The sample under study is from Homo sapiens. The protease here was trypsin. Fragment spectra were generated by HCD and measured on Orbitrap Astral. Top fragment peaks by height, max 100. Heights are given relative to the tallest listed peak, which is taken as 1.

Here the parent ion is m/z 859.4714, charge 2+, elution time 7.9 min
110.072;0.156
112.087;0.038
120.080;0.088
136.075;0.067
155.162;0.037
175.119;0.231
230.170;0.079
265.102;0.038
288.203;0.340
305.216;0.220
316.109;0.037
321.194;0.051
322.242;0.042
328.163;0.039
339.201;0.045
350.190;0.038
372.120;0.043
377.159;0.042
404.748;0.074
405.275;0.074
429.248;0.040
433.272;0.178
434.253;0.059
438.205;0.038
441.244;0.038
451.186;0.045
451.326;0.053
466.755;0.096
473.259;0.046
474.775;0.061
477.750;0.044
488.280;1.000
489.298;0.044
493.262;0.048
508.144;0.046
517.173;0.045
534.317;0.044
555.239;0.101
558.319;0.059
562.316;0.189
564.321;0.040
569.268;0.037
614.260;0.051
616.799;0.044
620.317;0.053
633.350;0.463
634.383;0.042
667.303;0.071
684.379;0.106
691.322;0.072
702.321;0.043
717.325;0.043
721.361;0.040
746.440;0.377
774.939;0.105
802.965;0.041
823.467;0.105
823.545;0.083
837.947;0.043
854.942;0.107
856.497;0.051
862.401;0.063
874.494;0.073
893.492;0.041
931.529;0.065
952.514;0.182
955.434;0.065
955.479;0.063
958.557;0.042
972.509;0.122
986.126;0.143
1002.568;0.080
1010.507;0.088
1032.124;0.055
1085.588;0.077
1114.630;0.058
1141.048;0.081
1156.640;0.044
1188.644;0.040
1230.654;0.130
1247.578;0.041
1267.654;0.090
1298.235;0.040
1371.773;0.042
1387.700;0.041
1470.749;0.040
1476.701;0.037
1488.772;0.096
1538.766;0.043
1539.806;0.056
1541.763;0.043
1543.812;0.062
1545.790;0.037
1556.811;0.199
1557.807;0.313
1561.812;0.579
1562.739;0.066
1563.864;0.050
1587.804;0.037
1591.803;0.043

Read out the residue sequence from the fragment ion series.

Precursor: m/z 859.4714; charge: 2+; neutral mass: 1716.928 Da.

Starting from water plus a proton (19.018), the y series reads from the C-terminus:
y1 175.119: +156.101 = R
y2 288.203: +113.084 = L/I
y4 488.280: +200.077 = tentatively A + E, order unknown
y ion 972.509: +484.229 = a gap, not read here
y ion 1085.588: +113.079 = L/I
y ion 1156.640: +71.052 = A
Going from the last y ion to the whole peptide (MH+): 561.30 = tentatively C(+57.02) + P, or E + Q, after taking off the terminal +304.21, order unknown

b series, N-terminal end first, starting from the mass of a proton (1.007):
b1 433.272: +432.265 = Q with the terminal +304.21
b2 562.316: +129.044 = E
b3 633.350: +71.034 = A
b4 746.440: +113.090 = L/I
b5 874.494: +128.054 = Q
b6 1002.568: +128.074 = Q

Across the two ladders, b 1002.568 to the complement of y 488.280: 228.09 = tentatively D + L/I, or E + V, or M + P, or N + N, order unknown

Together the steps give [TMTpro]-QEALQQ<228.09><200.077>LR, with each open stretch written as its mass. Mass does not tell L from I, so L stands for either.

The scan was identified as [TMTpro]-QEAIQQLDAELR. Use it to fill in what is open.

228.09: LD, 228.111 by calculation
200.077: AE, 200.080 by calculation
The peptide's calculated mass is 1716.933 Da.

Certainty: 99%
Ions assigned: 488.280 (y4), 633.350 (b3), 746.440 (b4), 288.203 (y2), 175.119 (y1), 305.216 (cleaved tag), 562.316 (b2), 433.272 (b1), 1230.654 (b8), 972.509 (y8), 1267.654 (y11-H2O), 1002.568 (b6), 1085.588 (y9), 405.275 (a1), 874.494 (b5), 955.479 (y8-NH3), 1543.812 (b11), 856.497 (b5-H2O), 1156.640 (y10), 477.750 (y8-H2O(2+)), 534.317 (a2), 112.087 (Imm-R-NH3), 441.244 (internal AIQQ), 350.190 (y6-NH3(2+))